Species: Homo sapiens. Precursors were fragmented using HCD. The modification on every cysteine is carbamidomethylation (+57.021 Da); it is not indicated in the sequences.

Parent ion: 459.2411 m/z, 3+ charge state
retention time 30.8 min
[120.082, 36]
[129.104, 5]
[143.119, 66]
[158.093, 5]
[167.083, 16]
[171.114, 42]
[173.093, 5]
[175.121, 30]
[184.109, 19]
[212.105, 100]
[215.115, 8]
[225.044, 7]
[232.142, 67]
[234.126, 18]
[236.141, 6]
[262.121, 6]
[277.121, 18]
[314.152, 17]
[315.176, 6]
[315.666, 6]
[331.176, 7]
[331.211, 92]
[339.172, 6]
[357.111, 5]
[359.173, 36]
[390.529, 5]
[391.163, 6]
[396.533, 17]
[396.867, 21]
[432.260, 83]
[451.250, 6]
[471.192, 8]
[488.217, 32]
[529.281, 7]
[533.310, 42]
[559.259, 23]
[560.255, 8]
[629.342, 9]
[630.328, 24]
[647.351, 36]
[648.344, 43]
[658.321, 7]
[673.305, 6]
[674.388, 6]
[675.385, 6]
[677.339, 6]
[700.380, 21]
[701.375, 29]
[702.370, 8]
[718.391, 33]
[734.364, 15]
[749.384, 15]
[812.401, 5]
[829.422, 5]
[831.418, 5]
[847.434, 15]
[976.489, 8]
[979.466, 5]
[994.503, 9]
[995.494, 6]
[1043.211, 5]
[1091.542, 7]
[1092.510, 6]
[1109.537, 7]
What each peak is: 175.121 -> y1 +R | 232.142 -> y2 +G | 331.211 -> y3 +V | 432.260 -> y4 +T | 533.310 -> y5 +T | 647.351 -> y6 +N | 718.391 -> y7 +A | 847.434 -> y8 +E | 994.503 -> y9 +F | 171.114 -> b2 +VA | 529.281 -> b5 +PNF | 658.321 -> b6 +E | 158.093 -> y1-NH3 | 215.115 -> y2-NH3 | 629.342 -> y6-H2O | 630.328 -> y6-NH3 | 315.176 -> y6-H2O^2 | 315.666 -> y6-NH3^2 | 700.380 -> y7-H2O | 829.422 -> y8-H2O | 976.489 -> y9-H2O | 143.119 -> a2 | 184.109 -> internal PN-CO | 212.105 -> internal PN | 234.126 -> internal NF-CO | 262.121 -> internal NF | 277.121 -> internal FE | 359.173 -> internal PNF | 391.163 -> internal NFE | 488.217 -> internal PNFE | 559.259 -> internal PNFEA | 120.082 -> imm F
Hits:
  VAPNFEANTTVGR (confidence 0.99)
Calculated mass: 1374.6892 Da
Precursor error: +8.9 ppm